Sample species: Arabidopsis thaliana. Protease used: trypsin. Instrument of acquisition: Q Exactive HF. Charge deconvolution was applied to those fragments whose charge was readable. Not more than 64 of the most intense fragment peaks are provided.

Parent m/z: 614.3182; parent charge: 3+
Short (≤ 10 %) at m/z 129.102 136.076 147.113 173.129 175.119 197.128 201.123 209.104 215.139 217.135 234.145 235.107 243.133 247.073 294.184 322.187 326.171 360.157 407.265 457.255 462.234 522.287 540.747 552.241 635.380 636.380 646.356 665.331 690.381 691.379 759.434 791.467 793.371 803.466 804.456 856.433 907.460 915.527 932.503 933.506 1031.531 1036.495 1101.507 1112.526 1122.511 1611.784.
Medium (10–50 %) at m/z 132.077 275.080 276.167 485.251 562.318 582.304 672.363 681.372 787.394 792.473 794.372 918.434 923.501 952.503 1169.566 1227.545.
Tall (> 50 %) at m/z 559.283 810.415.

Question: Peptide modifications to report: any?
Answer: No, there is none to report.

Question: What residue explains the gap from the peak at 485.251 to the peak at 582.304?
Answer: The spacing comes out at 97.053. That corresponds to proline (P), residue mass 97.053.

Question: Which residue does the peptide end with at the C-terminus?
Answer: It is arginine (R).

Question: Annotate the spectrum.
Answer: y1 +R at 175.119; y2 +T at 276.167; y4 +AD at 462.234; y5 +P at 559.283; y6 +I at 672.363; y7 +D at 787.394; y8 +M at 918.434; b2 +HA at 209.104; b3 +L at 322.187; b4 +Y at 485.251; b5 +P at 582.304; b6 +V at 681.372; b7 +E at 810.415; b8 +I at 923.501; b10 +MD at 1169.566; a4 at 457.255; int PV at 197.128; int EI-28 at 215.139; int EI at 243.133; int MD at 247.073; int PVE at 326.171; int IMD at 360.157; immonium Y at 136.076

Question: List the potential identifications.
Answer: HALYPVEIMDIPADTR
Estimated probability: 0.99

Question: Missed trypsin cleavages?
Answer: Missed sites: 0.

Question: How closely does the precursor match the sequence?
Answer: The calculated value is m/z 614.3136, and the resulting error is +7.5 ppm.

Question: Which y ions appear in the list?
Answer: y1, y2, y4, y5, y6, y7 and y8.